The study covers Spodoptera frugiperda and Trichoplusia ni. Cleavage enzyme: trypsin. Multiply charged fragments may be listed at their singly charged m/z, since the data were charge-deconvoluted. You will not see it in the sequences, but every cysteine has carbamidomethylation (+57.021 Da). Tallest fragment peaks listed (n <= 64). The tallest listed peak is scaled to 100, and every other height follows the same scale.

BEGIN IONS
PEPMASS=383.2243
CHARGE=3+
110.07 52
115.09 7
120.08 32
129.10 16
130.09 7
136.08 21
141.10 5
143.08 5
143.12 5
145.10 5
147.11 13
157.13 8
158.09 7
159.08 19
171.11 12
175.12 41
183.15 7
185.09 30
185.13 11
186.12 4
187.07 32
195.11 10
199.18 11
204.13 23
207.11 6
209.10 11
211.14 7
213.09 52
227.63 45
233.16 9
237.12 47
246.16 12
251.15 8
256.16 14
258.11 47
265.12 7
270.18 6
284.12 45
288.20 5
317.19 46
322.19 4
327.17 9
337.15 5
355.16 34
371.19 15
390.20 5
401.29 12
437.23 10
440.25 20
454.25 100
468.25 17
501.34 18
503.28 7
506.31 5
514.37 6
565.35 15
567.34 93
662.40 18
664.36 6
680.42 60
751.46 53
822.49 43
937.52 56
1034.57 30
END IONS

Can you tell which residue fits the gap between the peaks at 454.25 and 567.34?
The match is leucine or isoleucine (L/I): gap 113.09, residue mass 113.08.

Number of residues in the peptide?
Number of residues: 11.

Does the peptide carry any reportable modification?
No.

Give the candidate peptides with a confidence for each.
IPDAALIHAAR, 99%

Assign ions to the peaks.
* 110.07 = Imm-H
* 115.09 = int(AA-28)
* 143.08 = int(AA)
* 157.13 = int(AL-28)
* 158.09 = y1-17
* 159.08 = int(DA-28)
* 175.12 = y1
* 183.15 = a2
* 185.09 = int(PD-28)
* 185.13 = int(AL)
* 187.07 = int(DA)
* 209.10 = int(HA)
* 211.14 = b2
* 213.09 = int(PD)
* 227.63 = y4^2
* 246.16 = y2
* 251.15 = int(IH)
* 256.16 = int(AAL)
* 258.11 = int(DAA)
* 284.12 = int(PDA)
* 317.19 = y3
* 322.19 = int(IHA)
* 355.16 = int(PDAA)
* 371.19 = int(DAAL)
* 437.23 = y4-17
* 440.25 = a5
* 454.25 = y4
* 468.25 = b5
* 567.34 = y5
* 680.42 = y6
* 751.46 = y7
* 822.49 = y8
* 937.52 = y9
* 1034.57 = y10

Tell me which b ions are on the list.
b2 and b5.

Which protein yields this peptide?
PAX3- and PAX7-binding protein 1 (LOC118262638, A0A9R0DUF7, Spodoptera frugiperda), residues 180 to 190 (shared; other genes: 2).